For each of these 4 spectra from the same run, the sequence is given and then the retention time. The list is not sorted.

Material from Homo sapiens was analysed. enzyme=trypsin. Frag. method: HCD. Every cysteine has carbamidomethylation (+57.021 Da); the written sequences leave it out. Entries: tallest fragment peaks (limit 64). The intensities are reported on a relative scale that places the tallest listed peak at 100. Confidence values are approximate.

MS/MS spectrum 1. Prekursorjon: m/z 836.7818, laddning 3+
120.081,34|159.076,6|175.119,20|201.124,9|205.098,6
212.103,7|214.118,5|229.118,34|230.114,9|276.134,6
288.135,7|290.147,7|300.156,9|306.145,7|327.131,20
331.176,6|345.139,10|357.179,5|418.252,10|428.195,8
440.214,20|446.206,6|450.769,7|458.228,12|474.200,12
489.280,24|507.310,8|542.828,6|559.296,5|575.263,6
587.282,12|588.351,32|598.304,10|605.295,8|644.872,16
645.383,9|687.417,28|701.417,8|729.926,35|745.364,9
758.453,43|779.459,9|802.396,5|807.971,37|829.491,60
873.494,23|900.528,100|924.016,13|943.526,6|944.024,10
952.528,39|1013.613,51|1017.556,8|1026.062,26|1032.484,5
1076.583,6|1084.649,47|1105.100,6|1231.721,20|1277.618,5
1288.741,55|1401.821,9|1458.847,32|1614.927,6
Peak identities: 120.081 -> imm(F), 159.076 -> int. GT, 175.119 -> y1, 201.124 -> a2, 205.098 -> int. FG, 212.103 -> int. AGT-H2O, 214.118 -> int. GVG, 229.118 -> b2, 230.114 -> int. AGT, 276.134 -> int. GFA, 288.135 -> int. GTF-H2O, 290.147 -> y2, 300.156 -> b3, 306.145 -> int. GTF, 345.139 -> int. DAGT, 357.179 -> b4, 440.214 -> b5-H2O, 450.769 -> y9++, 458.228 -> b5, 489.280 -> y4, 507.310 -> y10++, 542.828 -> y11++, 587.282 -> b6-H2O, 588.351 -> y5, 605.295 -> b6, 644.872 -> y13++, 687.417 -> y6, 701.417 -> y14++, 729.926 -> y15++, 758.453 -> y7, 779.459 -> y16++, 807.971 -> y17++, 829.491 -> y8, 873.494 -> y18++, 900.528 -> y9, 924.016 -> y19++, 943.526 -> y20-H2O++, 944.024 -> y20-H2O++ M+1, 952.528 -> y20++, 1013.613 -> y10, 1017.556 -> y21-NH3++, 1026.062 -> y21++, 1032.484 -> b11-H2O, 1076.583 -> y22++, 1084.649 -> y11, 1105.100 -> y23++, 1231.721 -> y12, 1277.618 -> b14, 1288.741 -> y13, 1401.821 -> y14, 1458.847 -> y15, 1614.927 -> y17
Suggested sequence: LDAGTFGTMGVGLGFAIAAAVVAKDR
Posterior probability: 99%
RT: 62.9 min

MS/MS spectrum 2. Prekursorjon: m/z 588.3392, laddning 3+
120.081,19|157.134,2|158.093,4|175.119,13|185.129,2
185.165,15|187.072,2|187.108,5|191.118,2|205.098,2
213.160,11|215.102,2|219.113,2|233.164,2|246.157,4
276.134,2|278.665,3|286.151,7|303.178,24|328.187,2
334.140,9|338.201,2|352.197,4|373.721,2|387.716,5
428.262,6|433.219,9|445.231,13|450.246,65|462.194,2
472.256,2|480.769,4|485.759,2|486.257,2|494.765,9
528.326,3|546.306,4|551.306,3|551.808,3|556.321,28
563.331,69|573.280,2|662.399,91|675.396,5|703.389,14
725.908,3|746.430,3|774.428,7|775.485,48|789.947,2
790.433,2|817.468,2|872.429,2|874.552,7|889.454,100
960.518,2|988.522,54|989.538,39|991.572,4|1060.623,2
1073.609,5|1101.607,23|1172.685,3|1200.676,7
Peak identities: 120.081 -> imm(F), 157.134 -> int. AL-CO, 158.093 -> b3++, 175.119 -> y1, 185.129 -> int. AL, 185.165 -> int. VI-CO, 187.072 -> int. AD, 187.108 -> int. DV-CO, 191.118 -> int. FA-CO, 205.098 -> int. FG, 213.160 -> int. VI, 215.102 -> int. DV, 219.113 -> int. FA, 246.157 -> y2, 276.134 -> int. QF, 278.665 -> b5++, 286.151 -> y3-NH3, 303.178 -> y3, 328.187 -> int. DVI, 334.140 -> int. FAD, 352.197 -> b6++, 387.716 -> b7++, 428.262 -> b4, 433.219 -> y4-NH3, 445.231 -> b8++, 450.246 -> y4, 485.759 -> b9-H2O++, 486.257 -> b9-H2O++ M+1, 494.765 -> b9++, 528.326 -> a5, 546.306 -> y5-NH3, 551.306 -> b10++, 551.808 -> b10++ M+1, 556.321 -> b5, 563.331 -> y5, 662.399 -> y6, 675.396 -> a6, 703.389 -> b6, 746.430 -> a7, 774.428 -> b7, 775.485 -> y7, 872.429 -> b8-NH3, 874.552 -> y8, 889.454 -> b8, 988.522 -> b9, 1060.623 -> y10, 1073.609 -> a10, 1101.607 -> b10, 1172.685 -> a11, 1200.676 -> b11
Suggested sequence: SRALQFADVIVLFGAR
Posterior probability: 99%
RT: 62.7 min

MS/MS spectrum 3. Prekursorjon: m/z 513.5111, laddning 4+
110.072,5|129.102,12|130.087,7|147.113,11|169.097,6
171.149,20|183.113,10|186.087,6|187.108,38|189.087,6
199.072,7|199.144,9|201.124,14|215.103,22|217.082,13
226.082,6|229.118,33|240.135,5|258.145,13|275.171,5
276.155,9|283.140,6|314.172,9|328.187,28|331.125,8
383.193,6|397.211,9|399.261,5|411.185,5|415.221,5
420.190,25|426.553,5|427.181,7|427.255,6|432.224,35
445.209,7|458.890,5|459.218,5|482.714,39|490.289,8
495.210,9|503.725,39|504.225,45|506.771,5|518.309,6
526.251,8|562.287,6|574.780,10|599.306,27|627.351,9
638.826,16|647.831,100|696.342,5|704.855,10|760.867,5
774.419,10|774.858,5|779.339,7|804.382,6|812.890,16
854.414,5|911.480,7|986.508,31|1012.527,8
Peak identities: 110.072 -> imm(H), 129.102 -> y1-H2O, 130.087 -> y1-NH3, 147.113 -> y1, 169.097 -> int. VS-H2O, 171.149 -> int. VV-CO, 186.087 -> int. GQ, 187.108 -> int. VS, 189.087 -> int. SE-CO, 199.072 -> int. SE-H2O, 199.144 -> int. VV, 201.124 -> a2, 215.103 -> int. DV, 217.082 -> int. SE, 229.118 -> b2, 258.145 -> y2-H2O, 276.155 -> y2, 283.140 -> int. PGQ, 314.172 -> y5++, 328.187 -> b3, 331.125 -> int. SEN, 399.261 -> a4, 415.221 -> int. VVSE, 427.255 -> b4, 432.224 -> y11+++, 490.289 -> y4, 506.771 -> y8++, 562.287 -> y9-NH3++, 599.306 -> y10++, 627.351 -> y5, 638.826 -> y11-H2O++, 647.831 -> y11++, 696.342 -> y12-NH3++, 704.855 -> y12++, 760.867 -> y13-NH3++, 774.419 -> y6, 804.382 -> y14-NH3++, 812.890 -> y14++, 854.414 -> b8, 911.480 -> y7, 1012.527 -> y8
Suggested sequence: IDVVSENPGQTHFHTIQ[Deamidated]K
Posterior probability: 99%
RT: 34.3 min

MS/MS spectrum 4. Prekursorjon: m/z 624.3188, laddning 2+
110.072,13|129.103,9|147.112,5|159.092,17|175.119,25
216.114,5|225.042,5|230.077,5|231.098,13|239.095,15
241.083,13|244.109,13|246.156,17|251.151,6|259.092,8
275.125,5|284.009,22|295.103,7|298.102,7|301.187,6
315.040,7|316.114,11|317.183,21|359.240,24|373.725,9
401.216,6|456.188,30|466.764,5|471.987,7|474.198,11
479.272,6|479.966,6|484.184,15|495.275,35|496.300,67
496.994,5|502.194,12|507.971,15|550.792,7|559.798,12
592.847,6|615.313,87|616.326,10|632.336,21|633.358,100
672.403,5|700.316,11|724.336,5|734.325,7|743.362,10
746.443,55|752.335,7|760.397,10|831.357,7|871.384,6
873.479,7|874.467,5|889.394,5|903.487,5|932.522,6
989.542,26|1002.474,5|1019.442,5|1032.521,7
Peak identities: 110.072 -> imm(H), 159.092 -> imm(W), 175.119 -> y1, 216.114 -> int. GW-CO, 231.098 -> a2, 241.083 -> b2-H2O, 244.109 -> int. GW, 246.156 -> y2, 251.151 -> int. IH, 259.092 -> b2, 275.125 -> int. HH, 298.102 -> b3-H2O, 316.114 -> b3, 317.183 -> y5++, 359.240 -> y3, 373.725 -> y6++, 466.764 -> y7++, 474.198 -> a4, 479.272 -> y4-NH3, 484.184 -> b4-H2O, 495.275 -> y8++, 496.300 -> y4, 502.194 -> b4, 550.792 -> y9-H2O++, 559.798 -> y9++, 615.313 -> precursor-H2O++, 616.326 -> y5-NH3, 633.358 -> y5, 734.325 -> b6-H2O, 746.443 -> y6, 752.335 -> b6, 871.384 -> b7-H2O, 889.394 -> b7, 932.522 -> y7, 989.542 -> y8, 1002.474 -> b8
Suggested sequence: Q[Deamidated]EGWIHHLAR
Posterior probability: 99%
RT: 33.8 min